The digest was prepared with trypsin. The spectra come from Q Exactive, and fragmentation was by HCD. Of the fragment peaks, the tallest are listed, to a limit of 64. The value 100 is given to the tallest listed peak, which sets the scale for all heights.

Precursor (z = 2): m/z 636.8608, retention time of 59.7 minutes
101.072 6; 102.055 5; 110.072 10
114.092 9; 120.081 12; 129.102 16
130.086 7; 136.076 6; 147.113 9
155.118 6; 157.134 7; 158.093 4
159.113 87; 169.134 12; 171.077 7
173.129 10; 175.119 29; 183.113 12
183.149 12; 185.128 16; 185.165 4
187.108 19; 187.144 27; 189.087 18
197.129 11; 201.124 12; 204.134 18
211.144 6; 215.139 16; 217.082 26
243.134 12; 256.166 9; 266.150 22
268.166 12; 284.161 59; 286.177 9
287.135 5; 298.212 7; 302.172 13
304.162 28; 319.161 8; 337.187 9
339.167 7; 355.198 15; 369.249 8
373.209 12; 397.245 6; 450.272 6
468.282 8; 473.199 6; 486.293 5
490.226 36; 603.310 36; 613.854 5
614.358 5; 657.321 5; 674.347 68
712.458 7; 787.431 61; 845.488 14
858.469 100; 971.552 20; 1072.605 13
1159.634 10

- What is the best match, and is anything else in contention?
  LSTIALALGEER (0.99)

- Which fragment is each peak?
  102.055 [immonium E], 157.134 [internal-IA-CO], 158.093 [y1-NH3], 171.077 [internal-ST-H2O], 173.129 [a2], 175.119 [y1], 183.113 [b2-H2O], 185.128 [internal-IA], 187.144 [internal-TI-CO], 189.087 [internal-ST], 197.129 [internal-TI-H2O], 201.124 [b2], 215.139 [internal-TI], 256.166 [internal-ALA], 268.166 [internal-TIA-H2O], 284.161 [b3-H2O], 286.177 [internal-TIA], 287.135 [y2-NH3], 298.212 [internal-IAL], 302.172 [b3], 304.162 [y2], 369.249 [internal-IALA], 373.209 [internal-STIA], 397.245 [b4-H2O], 468.282 [b5-H2O], 473.199 [y4-NH3], 486.293 [b5], 490.226 [y4], 603.310 [y5], 657.321 [y6-NH3], 674.347 [y6], 787.431 [y7], 858.469 [y8], 971.552 [y9], 1072.605 [y10], 1159.634 [y11]

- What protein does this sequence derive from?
  Serine/threonine-protein phosphatase PP2A 65 kDa regulatory subunit (Pp2A-29B, P36179), residues 37 to 48.

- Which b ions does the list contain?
  b2, b3 and b5.

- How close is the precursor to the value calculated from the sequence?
  Since the calculated m/z is 636.8615, the error works out to -1.2 ppm.

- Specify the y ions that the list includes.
  y1, y2, y4, y5, y6, y7, y8, y9, y10 and y11.